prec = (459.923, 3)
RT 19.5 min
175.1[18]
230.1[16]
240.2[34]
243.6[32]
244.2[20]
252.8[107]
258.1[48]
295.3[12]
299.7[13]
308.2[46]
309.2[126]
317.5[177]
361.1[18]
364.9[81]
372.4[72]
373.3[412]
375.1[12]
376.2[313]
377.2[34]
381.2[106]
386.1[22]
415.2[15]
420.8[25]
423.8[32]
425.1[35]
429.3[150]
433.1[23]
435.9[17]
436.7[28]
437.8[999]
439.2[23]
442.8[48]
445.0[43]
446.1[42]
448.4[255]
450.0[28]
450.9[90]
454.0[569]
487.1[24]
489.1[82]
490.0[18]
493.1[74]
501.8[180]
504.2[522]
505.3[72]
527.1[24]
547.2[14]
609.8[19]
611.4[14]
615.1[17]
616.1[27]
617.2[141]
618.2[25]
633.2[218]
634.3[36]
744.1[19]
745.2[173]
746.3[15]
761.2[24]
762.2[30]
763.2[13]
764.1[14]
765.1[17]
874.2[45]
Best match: (tmt)-MQQQEQK(tmt)
Confidence: 99%
Chemical formula: C52[13C]8H102N14[15N]2O18S | Cleavages seen: 5 of 6 | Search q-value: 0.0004 | Source protein: Centrosomal protein of 170 kDa (Cep170, Q6A065) | Species: Mus musculus | Precursor neutral mass: 1376.747 Da
Fragment ions: 252.8 [y2(2+)], 309.2 [b3(2+)], 373.3 [b4(2+)], 376.2 [y1], 377.2 [y1 isotope], 381.2 [y4(2+)], 437.8 [b5(2+)], 445.0 [y5(2+)], 454.0 [parent-H2O(3+)], 489.1 [b2], 490.0 [b2 isotope], 501.8 [b6(2+)], 504.2 [y2], 505.3 [y2 isotope], 617.2 [b3], 618.2 [b3 isotope], 633.2 [y3], 634.3 [y3 isotope], 745.2 [b4], 746.3 [b4 isotope], 761.2 [y4], 874.2 [b5]

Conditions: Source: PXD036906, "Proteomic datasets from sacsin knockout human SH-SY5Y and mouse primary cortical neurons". The sample is from Mus musculus. The protease used was trypsin. Dissociation method: CID. Low-resolution MS/MS; allow 0.5 m/z on fragment masses.